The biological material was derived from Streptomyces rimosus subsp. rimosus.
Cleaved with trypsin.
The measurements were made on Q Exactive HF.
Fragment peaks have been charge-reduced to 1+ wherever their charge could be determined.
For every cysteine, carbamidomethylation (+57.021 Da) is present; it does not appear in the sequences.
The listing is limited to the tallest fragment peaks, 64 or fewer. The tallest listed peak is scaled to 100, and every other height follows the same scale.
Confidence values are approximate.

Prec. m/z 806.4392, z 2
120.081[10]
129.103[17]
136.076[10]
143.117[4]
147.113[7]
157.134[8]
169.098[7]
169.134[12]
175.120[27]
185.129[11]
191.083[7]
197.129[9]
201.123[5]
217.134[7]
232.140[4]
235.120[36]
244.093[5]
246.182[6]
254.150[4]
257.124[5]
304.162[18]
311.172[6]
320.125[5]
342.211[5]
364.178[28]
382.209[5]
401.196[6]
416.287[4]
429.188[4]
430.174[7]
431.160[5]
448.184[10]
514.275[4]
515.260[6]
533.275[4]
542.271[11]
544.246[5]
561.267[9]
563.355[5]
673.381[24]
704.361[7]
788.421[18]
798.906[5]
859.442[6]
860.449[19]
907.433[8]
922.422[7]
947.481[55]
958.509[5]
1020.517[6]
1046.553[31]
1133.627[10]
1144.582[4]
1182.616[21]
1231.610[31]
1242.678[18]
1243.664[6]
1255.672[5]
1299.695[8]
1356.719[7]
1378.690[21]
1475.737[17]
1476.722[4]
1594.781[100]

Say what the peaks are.
175.12: y1, 304.16: y2, 704.36: y6, 860.45: y8, 947.48: y9, 1046.55: y10, 1242.68: y12, 1299.70: y13, 1356.72: y14, 185.13: b2, 157.13: a2, 254.15: int. GPV, 257.12: int. AAGG, 311.17: int. GGPV

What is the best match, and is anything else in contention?
IAAGGPVVSGVTLADER
Probability correct: 0.99

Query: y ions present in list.
y1, y2, y6, y8, y9, y10, y12, y13 and y14.

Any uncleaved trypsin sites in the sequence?
The peptide contains none.